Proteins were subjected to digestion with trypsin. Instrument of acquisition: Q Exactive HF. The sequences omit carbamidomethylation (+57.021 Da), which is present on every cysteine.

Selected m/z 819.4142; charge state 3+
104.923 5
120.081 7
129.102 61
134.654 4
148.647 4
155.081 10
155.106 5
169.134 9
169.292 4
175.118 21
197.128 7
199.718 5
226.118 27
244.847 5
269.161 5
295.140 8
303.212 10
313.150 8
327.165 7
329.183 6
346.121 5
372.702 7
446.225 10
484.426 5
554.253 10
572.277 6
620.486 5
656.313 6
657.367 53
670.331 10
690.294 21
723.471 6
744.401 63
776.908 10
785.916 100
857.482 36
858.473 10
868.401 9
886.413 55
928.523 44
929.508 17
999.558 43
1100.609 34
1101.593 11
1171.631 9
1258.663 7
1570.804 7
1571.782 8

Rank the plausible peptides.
{"TDKTDEPVPGASSATAALSPQEKR": "99%"}

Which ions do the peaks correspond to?
175.118: y1, 303.212: y2, 657.367: y5, 329.183: y5 2+, 744.401: y6, 372.702: y6 2+, 857.482: y7, 928.523: y8, 999.558: y9, 1100.609: y10, 1171.631: y11, 1258.663: y12, 1570.804: y16, 785.916: y16 2+, 446.225: b4, 690.294: b6, 886.413: b8, 776.908: y16-H2O 2+, 327.165: b3-H2O, 868.401: b8-H2O, 155.081: int(PG), 169.134: int(PV-CO), 197.128: int(PV), 226.118: int(PQ), 295.140: int(SPQ-H2O), 313.150: int(SPQ), 346.121: int(TDE)

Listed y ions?
y1, y2, y5, y6, y7, y8, y9, y10, y11, y12 and y16.

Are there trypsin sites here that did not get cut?
It contains 2, located after K3 and K23.